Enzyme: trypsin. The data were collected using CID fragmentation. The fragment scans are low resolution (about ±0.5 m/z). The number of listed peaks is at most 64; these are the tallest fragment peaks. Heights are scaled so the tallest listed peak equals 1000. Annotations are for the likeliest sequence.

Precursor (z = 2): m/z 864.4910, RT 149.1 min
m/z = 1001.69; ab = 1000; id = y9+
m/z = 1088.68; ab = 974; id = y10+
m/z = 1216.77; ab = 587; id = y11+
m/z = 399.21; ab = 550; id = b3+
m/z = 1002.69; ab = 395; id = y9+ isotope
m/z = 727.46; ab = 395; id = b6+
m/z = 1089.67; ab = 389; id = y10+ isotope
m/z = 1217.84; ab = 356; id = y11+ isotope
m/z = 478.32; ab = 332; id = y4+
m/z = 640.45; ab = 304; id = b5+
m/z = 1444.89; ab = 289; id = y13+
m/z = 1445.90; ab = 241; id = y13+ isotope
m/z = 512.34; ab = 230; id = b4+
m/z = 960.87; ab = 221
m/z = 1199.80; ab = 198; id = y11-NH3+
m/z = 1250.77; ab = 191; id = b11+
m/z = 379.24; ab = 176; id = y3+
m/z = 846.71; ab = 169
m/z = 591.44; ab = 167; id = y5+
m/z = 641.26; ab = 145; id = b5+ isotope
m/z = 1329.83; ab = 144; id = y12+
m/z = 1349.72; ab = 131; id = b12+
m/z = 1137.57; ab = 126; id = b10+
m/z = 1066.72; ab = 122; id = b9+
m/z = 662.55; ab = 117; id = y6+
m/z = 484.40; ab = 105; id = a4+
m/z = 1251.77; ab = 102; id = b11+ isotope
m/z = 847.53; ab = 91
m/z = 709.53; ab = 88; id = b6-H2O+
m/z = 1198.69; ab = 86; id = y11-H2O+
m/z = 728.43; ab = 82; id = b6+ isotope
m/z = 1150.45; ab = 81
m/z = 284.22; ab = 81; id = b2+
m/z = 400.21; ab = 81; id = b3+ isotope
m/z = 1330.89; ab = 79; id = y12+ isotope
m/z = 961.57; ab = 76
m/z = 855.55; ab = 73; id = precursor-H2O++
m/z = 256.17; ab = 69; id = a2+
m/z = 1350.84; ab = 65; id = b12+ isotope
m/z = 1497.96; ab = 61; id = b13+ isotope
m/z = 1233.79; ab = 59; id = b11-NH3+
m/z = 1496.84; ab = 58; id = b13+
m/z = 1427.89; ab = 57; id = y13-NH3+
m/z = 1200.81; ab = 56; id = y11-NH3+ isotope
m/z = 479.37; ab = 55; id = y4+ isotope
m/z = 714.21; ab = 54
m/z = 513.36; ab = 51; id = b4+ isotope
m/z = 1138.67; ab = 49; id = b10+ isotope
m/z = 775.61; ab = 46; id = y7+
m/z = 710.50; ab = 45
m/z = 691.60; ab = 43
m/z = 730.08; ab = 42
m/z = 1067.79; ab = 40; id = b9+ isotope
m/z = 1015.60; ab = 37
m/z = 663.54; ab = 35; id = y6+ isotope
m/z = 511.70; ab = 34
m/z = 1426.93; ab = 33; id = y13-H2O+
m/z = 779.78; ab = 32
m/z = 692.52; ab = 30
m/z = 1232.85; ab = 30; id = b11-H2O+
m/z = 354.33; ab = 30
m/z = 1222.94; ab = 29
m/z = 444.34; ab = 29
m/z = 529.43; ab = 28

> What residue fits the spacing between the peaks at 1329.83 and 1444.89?
Between the peaks lies a gap of 115.06, matching aspartate (D), for which the residue mass is 115.03.

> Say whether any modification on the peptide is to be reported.
Yes, it is modified: carbamidomethylation on the N-terminus.

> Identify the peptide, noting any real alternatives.
[Carbamidomethyl]-LLDIQSPELAIVFGR (probable, 90%)

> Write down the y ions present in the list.
y3, y4, y5, y6, y7, y9, y10, y11, y12 and y13.

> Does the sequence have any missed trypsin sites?
It has none.

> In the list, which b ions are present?
b2, b3, b4, b5, b6, b9, b10, b11, b12 and b13.